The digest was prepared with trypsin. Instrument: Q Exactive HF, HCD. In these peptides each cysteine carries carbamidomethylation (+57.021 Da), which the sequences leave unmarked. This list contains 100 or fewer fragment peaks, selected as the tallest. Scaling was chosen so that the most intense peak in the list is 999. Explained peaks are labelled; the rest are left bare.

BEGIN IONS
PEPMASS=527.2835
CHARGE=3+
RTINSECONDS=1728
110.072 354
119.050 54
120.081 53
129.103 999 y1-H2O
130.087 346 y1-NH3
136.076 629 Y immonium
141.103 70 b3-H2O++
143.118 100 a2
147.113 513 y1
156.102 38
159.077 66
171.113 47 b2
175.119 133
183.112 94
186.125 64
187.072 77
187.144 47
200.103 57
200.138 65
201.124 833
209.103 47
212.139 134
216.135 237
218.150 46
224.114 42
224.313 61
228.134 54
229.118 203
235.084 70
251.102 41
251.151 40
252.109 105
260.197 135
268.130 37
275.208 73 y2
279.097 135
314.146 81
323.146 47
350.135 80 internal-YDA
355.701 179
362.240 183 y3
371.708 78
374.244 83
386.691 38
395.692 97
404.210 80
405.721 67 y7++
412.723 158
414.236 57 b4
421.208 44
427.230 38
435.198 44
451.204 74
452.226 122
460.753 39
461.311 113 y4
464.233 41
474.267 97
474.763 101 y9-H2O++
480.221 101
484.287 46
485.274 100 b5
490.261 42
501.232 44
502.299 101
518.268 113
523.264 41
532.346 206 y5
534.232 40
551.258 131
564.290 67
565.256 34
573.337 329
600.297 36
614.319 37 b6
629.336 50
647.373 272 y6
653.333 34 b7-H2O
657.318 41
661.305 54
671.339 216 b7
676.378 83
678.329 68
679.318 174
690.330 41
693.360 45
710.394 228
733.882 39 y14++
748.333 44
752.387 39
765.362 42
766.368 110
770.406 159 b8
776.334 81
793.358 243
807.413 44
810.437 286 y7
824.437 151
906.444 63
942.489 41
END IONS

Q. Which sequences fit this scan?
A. LGKDAEGVYDAVSKK
Assignment confidence: almost certain

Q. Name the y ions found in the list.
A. y1, y2, y3, y4, y5, y6, y7 and y14.

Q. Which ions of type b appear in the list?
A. b2, b4, b5, b6, b7 and b8.

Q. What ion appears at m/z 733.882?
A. The ion at m/z 733.882 is y14++, corresponding to the last 14 residues (GKDAEGVYDAVSKK), charge 2+.